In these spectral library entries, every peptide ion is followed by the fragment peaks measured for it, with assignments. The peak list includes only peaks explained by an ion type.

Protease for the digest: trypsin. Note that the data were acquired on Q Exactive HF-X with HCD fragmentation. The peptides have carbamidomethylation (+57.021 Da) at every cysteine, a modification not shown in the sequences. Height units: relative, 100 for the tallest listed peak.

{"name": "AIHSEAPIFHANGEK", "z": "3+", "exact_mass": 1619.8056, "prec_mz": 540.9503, "masses": [110.073,120.083,129.104,130.088,147.115,157.136,169.099,209.106,217.085,225.101,304.181,322.192,328.166,353.684,401.700,425.183,447.227,479.575,506.771,518.264,609.307,650.328,655.325,802.395,1012.536], "heights": [100,39,33,24,29,30,10,14,18,14,13,25,19,15,11,18,12,48,24,33,32,11,37,27,14], "ann": ["imm H","imm F","y1-18","y1-17","y1","a2","int AP","int HA","int SE","int HS","b3-18","b3","y6^2","b7^2","y7^2","int HSEA","y4","y13^3","y9^2","y5","b6","y12^2","y6","y7","y9"]}
Reliability: very strong

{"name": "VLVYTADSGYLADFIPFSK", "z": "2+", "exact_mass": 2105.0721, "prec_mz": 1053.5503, "masses": [136.078,185.167,213.163,234.148,312.232,478.272,591.360,738.431,853.463,924.494,1037.580,1182.618,1459.716,1530.769,1631.822], "heights": [7,28,50,12,19,100,7,6,7,10,8,6,9,8,7], "ann": ["imm Y","a2","b2","y2","b3","y4","y5","y6","y7","y8","y9","b11","y13","y14","y15"]}
Reliability: strong

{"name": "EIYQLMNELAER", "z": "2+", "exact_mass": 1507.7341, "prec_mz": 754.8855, "masses": [136.078,175.121,215.142,243.137,375.204,731.382,862.422,975.506,1103.563,1266.630], "heights": [83,21,94,38,22,48,100,80,30,29], "ann": ["imm Y","y1","a2","b2","y3","y6","y7","y8","y9","y10"]}
Reliability: very strong